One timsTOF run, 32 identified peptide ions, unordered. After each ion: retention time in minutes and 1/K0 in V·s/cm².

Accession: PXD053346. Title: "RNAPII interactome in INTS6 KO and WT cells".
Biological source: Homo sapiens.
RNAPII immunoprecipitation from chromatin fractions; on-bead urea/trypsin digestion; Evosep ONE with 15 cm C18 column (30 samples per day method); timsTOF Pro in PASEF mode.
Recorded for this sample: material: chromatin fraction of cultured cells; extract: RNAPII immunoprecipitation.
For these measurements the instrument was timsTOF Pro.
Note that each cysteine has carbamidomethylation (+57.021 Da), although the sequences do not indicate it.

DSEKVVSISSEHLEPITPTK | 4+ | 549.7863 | 21.8 min | 0.850
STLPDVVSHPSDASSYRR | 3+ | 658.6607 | 16.9 min | 0.889
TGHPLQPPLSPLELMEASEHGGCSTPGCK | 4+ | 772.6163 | 32.0 min | 0.968
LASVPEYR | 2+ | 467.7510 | 15.6 min | 0.805
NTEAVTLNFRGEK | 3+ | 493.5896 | 18.2 min | 0.804
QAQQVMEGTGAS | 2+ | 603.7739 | 12.1 min | 0.857
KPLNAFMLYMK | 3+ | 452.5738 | 30.0 min | 0.734
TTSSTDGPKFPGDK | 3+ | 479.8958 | 11.5 min | 0.793
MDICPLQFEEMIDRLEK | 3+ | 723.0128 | 42.7 min | 0.932
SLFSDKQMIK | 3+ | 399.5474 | 19.4 min | 0.717
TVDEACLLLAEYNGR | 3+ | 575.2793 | 32.5 min | 0.852
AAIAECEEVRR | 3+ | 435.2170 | 10.1 min | 0.714
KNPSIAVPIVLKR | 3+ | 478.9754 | 22.2 min | 0.804
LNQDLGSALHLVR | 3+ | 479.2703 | 24.1 min | 0.804
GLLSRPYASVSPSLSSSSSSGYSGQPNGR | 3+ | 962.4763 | 23.4 min | 1.002
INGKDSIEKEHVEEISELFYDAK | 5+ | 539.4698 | 29.7 min | 0.841
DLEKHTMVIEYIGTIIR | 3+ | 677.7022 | 36.4 min | 0.863
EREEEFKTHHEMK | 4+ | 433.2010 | 5.8 min | 0.746
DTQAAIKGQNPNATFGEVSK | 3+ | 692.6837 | 17.3 min | 0.878
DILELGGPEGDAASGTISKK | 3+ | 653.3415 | 25.1 min | 0.898
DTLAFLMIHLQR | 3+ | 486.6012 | 39.9 min | 0.754
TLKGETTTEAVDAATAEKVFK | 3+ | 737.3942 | 22.3 min | 1.006
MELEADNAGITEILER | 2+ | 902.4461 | 35.0 min | 1.071
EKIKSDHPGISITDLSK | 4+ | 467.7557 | 16.8 min | 0.777
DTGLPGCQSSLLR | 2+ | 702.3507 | 23.9 min | 0.950
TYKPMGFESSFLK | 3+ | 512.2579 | 27.1 min | 0.801
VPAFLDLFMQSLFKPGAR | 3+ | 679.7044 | 42.9 min | 0.888
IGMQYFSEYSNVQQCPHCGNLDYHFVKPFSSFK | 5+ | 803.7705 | 31.8 min | 0.987
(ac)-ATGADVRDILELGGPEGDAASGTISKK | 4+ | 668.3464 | 33.5 min | 0.923
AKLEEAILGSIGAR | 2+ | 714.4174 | 29.4 min | 0.985
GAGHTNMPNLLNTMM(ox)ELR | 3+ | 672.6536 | 32.7 min | 0.838
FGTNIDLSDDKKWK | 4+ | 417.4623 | 20.2 min | 0.731